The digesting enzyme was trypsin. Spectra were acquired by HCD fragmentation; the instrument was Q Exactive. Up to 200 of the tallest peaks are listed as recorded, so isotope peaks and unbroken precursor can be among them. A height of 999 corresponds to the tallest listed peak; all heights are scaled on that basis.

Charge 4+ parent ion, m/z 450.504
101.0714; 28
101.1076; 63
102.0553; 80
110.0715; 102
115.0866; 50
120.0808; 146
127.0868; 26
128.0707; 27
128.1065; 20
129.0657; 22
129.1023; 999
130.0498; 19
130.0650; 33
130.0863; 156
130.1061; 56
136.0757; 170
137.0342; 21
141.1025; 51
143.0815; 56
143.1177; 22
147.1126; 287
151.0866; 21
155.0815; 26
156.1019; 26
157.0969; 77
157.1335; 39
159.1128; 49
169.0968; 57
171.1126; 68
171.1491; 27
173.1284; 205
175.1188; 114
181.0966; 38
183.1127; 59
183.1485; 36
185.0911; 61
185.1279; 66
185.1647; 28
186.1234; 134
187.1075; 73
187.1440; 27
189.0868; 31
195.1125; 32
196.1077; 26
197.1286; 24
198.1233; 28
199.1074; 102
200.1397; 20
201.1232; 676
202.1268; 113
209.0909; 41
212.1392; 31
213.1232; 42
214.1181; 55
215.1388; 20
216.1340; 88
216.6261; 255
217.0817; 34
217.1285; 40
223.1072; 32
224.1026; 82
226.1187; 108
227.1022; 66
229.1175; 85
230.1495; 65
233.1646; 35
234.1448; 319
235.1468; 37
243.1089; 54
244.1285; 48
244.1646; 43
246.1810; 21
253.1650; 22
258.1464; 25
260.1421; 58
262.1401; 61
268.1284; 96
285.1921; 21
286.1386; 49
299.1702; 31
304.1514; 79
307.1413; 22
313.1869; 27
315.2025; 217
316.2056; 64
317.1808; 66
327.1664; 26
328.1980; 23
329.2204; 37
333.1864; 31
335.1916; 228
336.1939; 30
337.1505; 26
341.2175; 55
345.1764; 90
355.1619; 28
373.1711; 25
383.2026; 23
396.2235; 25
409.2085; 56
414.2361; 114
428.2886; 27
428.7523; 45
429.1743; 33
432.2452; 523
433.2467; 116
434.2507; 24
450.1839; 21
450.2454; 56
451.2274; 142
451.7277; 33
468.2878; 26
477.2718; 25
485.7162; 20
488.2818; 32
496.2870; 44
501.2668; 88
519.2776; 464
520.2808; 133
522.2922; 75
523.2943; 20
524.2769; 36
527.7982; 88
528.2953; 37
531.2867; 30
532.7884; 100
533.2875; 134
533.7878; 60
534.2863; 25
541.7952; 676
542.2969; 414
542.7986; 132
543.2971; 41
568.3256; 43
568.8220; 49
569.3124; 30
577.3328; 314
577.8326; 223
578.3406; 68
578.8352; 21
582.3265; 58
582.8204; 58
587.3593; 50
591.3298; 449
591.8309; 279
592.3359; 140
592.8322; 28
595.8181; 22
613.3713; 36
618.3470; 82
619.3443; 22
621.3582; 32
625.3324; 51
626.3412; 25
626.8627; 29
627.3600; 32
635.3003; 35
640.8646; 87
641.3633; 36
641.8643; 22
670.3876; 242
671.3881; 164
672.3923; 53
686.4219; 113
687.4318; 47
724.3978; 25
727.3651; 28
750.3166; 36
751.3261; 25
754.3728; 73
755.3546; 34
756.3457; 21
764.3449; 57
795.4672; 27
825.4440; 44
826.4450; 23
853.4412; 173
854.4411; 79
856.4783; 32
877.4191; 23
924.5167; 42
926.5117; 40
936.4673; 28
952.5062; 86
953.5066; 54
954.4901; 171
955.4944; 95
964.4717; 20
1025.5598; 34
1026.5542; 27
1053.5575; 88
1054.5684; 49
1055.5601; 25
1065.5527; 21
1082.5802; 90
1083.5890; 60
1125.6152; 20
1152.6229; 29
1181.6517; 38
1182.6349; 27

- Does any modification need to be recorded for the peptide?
  No, none to report.

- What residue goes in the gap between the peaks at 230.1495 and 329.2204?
  Measured gap 99.0709 versus residue mass 99.0684: a match to valine (V).

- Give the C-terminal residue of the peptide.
  Lysine (K).

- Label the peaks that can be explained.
  y1-H2O+ 129.1023, b9++ 541.7952, y4+ 432.2452, y5+ 519.2776, b10++ 591.3298, b9++ 13C 542.2969, y2+ 234.1448, y1+ 147.1126, b10++ 13C 591.8309, y4++ 216.6261, y3+ 335.1916, y1-NH3+ 130.0863, b10++ 13C2 592.3359, b9-NH3++ 533.2875, y5+ 13C 520.2808, b9++ 13C2 542.7986, y4+ 13C 433.2467, y4-H2O+ 414.2361, b9-H2O++ 532.7884, internal SPT-H2O 268.1284, b9+ 1082.5802, y5-H2O+ 501.2668, y2-H2O+ 216.1340, b11++ 640.8646, y6+ 618.3470, imm(E) 102.0553, y3-H2O+ 317.1808, b2+ 230.1495, a1+ 101.1076, b9-NH3++ 13C 533.7878, b9+ 13C 1083.5890, b10-NH3++ 582.8204, b10-H2O++ 582.3265, y5++ 260.1421, internal SPT 286.1386, b7++ 428.7523, internal ELRP 496.2870, b2-NH3+ 213.1232, b9++ 13C3 543.2971, y4++ 13C 217.1285, b10+ 1181.6517, b3+ 329.2204, y2+ 13C 235.1468, b11++ 13C 641.3633, b2-H2O+ 212.1392, y3+ 13C 336.1939, b10++ 13C3 592.8322, internal SPTS 373.1711, b9-NH3++ 13C2 534.2863, b13-NH3++ 724.3978, b8++ 477.2718, y4+ 13C2 434.2507, internal RPE 383.2026, b11++ 13C2 641.8643, b9-NH3+ 1065.5527

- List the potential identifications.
  KTVEELRPEVVSPTSK
Confidence in the match: 0.99
Other possibilities: none found

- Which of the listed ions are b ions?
  b2, b3, b7, b8, b9, b10 and b11.

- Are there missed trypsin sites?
  Count: 1. Location: after K1.